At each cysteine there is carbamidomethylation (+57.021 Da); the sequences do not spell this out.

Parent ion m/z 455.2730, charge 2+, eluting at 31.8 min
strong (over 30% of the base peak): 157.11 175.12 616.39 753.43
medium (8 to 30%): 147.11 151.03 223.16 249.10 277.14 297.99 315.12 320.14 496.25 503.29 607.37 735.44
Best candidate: RHISIQR - 95%
Molecular formula: C38H68N16O10 | Cleavages seen: 5 of 6 | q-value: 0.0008 | Protein: tRNA (guanine(27)-N(2))-dimethyltransferase (TRMT1L, Q7Z2T5) | Residues: 80-86 | Neutral mass: 908.531 Da | Residues the ladder does not order: S4-I5
Fragment assignments: 175.12 is y1 | 753.43 is y6 | 157.11 is y1-H2O | 616.39 is y5 | 503.29 is y4 | 607.37 is b5 | 735.44 is b6 | 277.14 is b2-NH3

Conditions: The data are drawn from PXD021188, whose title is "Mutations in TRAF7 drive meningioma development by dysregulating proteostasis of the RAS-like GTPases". In terms of species, the sample is from Homo sapiens. The proteins were cleaved with trypsin. The mass spectrometer was Q Exactive HF.